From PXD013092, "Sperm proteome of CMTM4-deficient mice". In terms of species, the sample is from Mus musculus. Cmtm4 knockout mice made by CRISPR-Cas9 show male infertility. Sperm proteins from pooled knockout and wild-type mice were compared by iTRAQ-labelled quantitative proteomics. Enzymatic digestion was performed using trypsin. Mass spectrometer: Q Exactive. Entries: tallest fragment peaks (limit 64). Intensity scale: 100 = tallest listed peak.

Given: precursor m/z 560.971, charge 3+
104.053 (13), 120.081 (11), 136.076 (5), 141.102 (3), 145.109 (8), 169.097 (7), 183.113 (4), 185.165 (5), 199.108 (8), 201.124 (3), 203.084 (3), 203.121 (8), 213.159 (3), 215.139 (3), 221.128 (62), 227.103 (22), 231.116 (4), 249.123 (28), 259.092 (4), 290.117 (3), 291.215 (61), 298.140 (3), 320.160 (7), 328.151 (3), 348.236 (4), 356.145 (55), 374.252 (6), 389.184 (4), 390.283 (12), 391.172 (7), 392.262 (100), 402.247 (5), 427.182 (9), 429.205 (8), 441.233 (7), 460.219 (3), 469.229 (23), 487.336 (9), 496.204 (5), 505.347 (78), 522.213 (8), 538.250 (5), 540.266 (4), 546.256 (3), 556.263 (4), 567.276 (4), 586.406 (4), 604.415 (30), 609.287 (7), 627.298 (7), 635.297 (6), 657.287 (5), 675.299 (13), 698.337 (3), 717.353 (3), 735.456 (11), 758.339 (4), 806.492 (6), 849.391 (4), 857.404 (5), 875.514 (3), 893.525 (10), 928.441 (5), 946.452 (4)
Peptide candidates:
1) TFAPEEISAMVLTK[iTRAQ4plex], probability 0.99
Modifications: an iTRAQ 4-plex tag on K14
Formula: C73[13C]3H125N16[15N]O23S
Theoretical neutral mass: 1679.8926 Da
Explained intensity: 85%
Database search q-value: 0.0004
From protein: Endoplasmic reticulum chaperone BiP (Hspa5, P20029)
Residues: 140-153
Observed mass: 1679.891 Da
Order not fixed by the main ion series: T1-F2, P4-E5
Fragment annotation: y1 (291.215), y2 (392.262), y3 (505.347), y4 (604.415), y5 (735.456), y6 (806.492), y7 (893.525), b2 (249.123), b3 (320.160), b5 (546.256), b6 (675.299), b9 (946.452), y2-H2O (374.252), y3-H2O (487.336), y4-H2O (586.406), y7-H2O (875.514), b2-H2O (231.116), b6-H2O (657.287), b8-H2O (857.404), b9-H2O (928.441), a2 (221.128), internal AP-CO (141.102), internal AP (169.097), internal IS-H2O (183.113), internal VL-CO (185.165), internal PE-CO (199.108), internal IS (201.124), internal AM (203.084), internal VL (213.159), internal LT (215.139), internal PE (227.103), internal EE (259.092), internal SAM (290.117), internal APE (298.140), internal PEE (356.145), internal SAMV (389.184), internal APEE (427.182), internal PEEI (469.229), internal PEEIS (556.263), internal PEEISA (627.298), immonium M (104.053), immonium F (120.081), cleaved tag (145.109)